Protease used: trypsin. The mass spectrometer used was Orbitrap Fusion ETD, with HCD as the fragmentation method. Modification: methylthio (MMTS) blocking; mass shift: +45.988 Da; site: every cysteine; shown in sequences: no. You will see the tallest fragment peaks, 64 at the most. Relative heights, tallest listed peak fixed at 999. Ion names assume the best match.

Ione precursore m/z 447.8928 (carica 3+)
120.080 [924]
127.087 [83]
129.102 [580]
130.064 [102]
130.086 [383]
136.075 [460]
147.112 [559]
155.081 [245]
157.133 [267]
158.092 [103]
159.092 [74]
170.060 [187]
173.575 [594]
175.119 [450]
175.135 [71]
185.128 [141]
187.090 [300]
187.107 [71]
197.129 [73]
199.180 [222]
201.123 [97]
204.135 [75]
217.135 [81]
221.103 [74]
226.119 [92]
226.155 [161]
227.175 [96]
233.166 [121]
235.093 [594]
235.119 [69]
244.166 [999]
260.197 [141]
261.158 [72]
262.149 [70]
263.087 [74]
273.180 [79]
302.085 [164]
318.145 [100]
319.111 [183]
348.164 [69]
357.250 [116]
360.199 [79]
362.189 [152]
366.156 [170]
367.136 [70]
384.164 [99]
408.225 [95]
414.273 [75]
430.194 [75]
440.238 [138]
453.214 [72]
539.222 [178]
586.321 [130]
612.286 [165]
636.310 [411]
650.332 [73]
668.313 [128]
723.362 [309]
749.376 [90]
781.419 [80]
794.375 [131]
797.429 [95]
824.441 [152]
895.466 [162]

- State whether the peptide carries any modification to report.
  No modifications to list.

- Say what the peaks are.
  147.112 → y1
260.197 → y2
357.250 → y3
586.321 → y5
362.189 → y6 2+
824.441 → y7
895.466 → y8
263.087 → b2
129.102 → y1-H2O
130.086 → y1-NH3
235.093 → a2

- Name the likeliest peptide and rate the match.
  CLALATHDNPLK
Chance of being right: 99%